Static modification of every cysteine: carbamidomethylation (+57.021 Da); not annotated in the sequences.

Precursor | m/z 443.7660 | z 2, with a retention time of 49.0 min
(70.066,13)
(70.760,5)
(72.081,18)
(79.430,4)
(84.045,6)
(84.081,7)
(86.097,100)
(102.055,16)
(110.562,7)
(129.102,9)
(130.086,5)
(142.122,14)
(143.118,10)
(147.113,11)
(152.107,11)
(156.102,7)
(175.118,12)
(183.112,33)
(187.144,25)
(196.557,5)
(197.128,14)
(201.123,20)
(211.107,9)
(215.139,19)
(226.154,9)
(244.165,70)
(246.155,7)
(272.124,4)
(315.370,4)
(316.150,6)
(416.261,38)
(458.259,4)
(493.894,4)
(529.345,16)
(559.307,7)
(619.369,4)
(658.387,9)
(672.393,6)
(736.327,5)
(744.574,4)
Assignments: 147.113 (y(1)+); 244.165 (y(2)+); 458.259 (y(4)+); 559.307 (y(5)+); 672.393 (y(6)+); 215.139 (b(2)+); 129.102 (y(1)-H2O+); 130.086 (y(1)-NH3+); 226.154 (y(2)-H2O+); 197.128 (b(2)-H2O+); 187.144 (a(2)+); 183.112 (internal TV-H2O); 201.123 (internal TV); 316.150 (internal TVD); 70.066 (immonium P); 72.081 (immonium V); 84.081 (immonium K-NH3); 86.097 (immonium L/I)
Shortlist:
- LTITVDPK - secure
Modified residues: none; Monoisotopic mass: 885.5171 Da; Error: +0.4 ppm; Bond coverage: 5 of 7; Protein match: Vigilin (HDLBP, A0A671VJ82); Residues: 1058-1065; Measured neutral mass: 885.517 Da

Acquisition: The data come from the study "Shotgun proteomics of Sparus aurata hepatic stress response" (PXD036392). The sample originates from Sparus aurata. Sample details: material: liver; trial: net handling; time: 45 days. Proteins were digested with trypsin. Mass spectrometer: Q Exactive.